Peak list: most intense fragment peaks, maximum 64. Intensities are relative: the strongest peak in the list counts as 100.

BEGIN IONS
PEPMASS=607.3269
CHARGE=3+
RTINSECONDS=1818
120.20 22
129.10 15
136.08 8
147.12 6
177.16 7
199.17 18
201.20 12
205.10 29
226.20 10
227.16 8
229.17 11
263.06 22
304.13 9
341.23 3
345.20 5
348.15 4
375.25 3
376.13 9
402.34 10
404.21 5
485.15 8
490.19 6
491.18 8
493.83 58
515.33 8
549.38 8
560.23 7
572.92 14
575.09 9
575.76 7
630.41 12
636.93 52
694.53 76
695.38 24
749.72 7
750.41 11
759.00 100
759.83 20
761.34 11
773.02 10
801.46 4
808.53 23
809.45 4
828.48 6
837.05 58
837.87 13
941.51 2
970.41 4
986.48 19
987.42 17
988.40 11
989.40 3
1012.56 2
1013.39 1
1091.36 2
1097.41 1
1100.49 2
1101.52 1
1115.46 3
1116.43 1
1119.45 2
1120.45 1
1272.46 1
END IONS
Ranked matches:
1. FGVEDGSVAGLRTEVRK	99%
Mods: none
Calculated monoisotopic mass: 1818.9588 Da
Precursor error: +0.0 ppm
Explained intensity: 49%
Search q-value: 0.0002
Interpreted peaks: F immonium 120.20, y1-H2O 129.10, y1 147.12, a2 177.16, b2 205.10, b3 304.13, y3 402.34, y9^2 515.33, y12^2 636.93, y13^2 694.53, y14^2 759.00, y15^2 808.53, y16^2 837.05, y8-NH3 941.51

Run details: The sample was digested using trypsin. Fragmentation by HCD; spectra measured on Orbitrap Fusion. Fragment m/z values are accurate only to about 0.5.